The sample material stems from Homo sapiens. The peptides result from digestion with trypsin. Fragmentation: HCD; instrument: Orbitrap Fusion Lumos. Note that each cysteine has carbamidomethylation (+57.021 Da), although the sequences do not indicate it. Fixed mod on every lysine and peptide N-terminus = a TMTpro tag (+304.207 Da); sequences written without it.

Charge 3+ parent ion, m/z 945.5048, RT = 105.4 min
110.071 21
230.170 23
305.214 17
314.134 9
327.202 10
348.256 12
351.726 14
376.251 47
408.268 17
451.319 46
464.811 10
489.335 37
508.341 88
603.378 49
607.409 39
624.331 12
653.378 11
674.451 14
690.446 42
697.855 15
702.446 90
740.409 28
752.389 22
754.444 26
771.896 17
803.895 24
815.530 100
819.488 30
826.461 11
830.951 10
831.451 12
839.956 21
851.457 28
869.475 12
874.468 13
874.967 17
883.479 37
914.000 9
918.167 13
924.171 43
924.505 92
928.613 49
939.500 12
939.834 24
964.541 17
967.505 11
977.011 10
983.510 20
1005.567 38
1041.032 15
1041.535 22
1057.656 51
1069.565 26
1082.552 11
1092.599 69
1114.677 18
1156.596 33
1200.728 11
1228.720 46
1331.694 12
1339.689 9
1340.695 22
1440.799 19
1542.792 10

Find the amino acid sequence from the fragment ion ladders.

The precursor at m/z 945.5048 with charge 3+ has a neutral mass of 2833.493 Da.

y fragments, read from the C-terminus, starting with one water and one proton (19.018):
y1 451.319: +432.301 = K(+304.21)
y2 508.341: +57.022 = G
y3 607.409: +99.068 = V
y4 754.444: +147.035 = M(+15.99)
y5 883.479: +129.035 = E
y6 1069.565: +186.086 = W
y7 1156.596: +87.031 = S
MH+ - last y ion: 1677.90 = a gap, not read here

b series, reading in from the N-terminus, initial value a proton (1.007):
b1 376.251: +375.244 = A with the terminal +304.21
b2 489.335: +113.084 = L/I
b3 603.378: +114.043 = N
b4 702.446: +99.068 = V
b5 815.530: +113.084 = L/I
b6 928.613: +113.083 = L/I
b7 1057.656: +129.043 = E
b8 1114.677: +57.021 = G
b9 1228.720: +114.043 = N
b11 1440.799: +212.079 = a gap that fits D + P (order open)

From b 1440.799, y 1156.596 and the neutral mass: 238.11 = a gap that fits H + T (order open)

From these steps alone: ALNVLLEGN[gap 212.079][gap 238.11]SWEM(+15.99)VGK. Mass does not tell L from I, so L stands for either.

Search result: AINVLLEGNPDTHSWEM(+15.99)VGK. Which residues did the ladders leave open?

The gap of 212.079 is PD, calculated 212.080.
The gap of 238.11 is TH, calculated 238.107.
Its calculated mass is 2833.493 Da, and the precursor gives 2833.493.

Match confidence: 0.99
Ion assignments: 110.071 = immonium H | 305.214 = tag ion | 314.134 = internal PDT | 327.202 = internal INV | 348.256 = a1 | 376.251 = b1 | 451.319 = y1 | 489.335 = b2 | 508.341 = y2 | 603.378 = b3 | 607.409 = y3 | 674.451 = a4 | 690.446 = y4-CH4SO | 697.855 = y9++ | 702.446 = b4 | 754.444 = y4 | 771.896 = y11-CH4SO++ | 803.895 = y11++ | 815.530 = b5 | 819.488 = y5-CH4SO | 830.951 = b13-H2O++ | 831.451 = b13-NH3++ | 839.956 = b13++ | 874.468 = b14-H2O++ | 874.967 = b14-NH3++ | 883.479 = y5 | 924.171 = precursor-CH4SO+++ | 924.505 = precursor-CH4SO+++ iso1 | 928.613 = b6 | 939.500 = precursor-H2O+++ | 939.834 = precursor-NH3+++ | 967.505 = b15-H2O++ | 1005.567 = y6-CH4SO | 1041.032 = b16++ | 1041.535 = b16++ iso1 | 1057.656 = b7 | 1069.565 = y6 | 1092.599 = y7-CH4SO | 1114.677 = b8 | 1156.596 = y7 | 1200.728 = a9 | 1228.720 = b9 | 1440.799 = b11 | 1542.792 = y11-CH4SO